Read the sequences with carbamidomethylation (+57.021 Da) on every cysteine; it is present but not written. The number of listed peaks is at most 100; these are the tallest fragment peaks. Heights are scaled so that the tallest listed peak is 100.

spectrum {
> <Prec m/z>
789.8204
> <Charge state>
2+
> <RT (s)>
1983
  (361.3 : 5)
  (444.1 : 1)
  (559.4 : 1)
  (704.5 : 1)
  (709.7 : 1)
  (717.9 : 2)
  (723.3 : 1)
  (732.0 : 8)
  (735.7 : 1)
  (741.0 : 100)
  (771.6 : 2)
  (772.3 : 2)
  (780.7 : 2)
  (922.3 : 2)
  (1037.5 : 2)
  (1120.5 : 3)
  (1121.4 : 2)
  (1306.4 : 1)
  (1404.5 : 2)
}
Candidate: GSSFQSGRDDT[Phospho]WR
How sure: 0.99
Runners-up: none found
Mods: phosphorylation on T11
Molecular formula: C62H92N21O26P
Mass error: +0.2 ppm
Bond coverage: 3 of 12
Precursor neutral mass: 1577.626 Da
Stretches of unproven order: G1-R8, T11-W12
Fragment assignments: 772.3 is y5, 1037.5 is b10, 1404.5 is b12, 559.4 is y4-H3PO4, 1120.5 is b11-H3PO4, 741.0 is prec-H3PO4++, 1121.4 is b11-H3PO4 13C

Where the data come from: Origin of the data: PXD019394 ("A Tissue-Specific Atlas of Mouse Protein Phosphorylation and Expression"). Organism(s): Mus musculus. Experimental condition: run type: fraction series; material: testis; extract: phosphopeptides, SCX-IMAC enrichment; fraction: 10. The peptides result from digestion with trypsin. Spectra were acquired by CID fragmentation; the instrument was LTQ Orbitrap. MS2 resolution: low (0.5 m/z tolerance).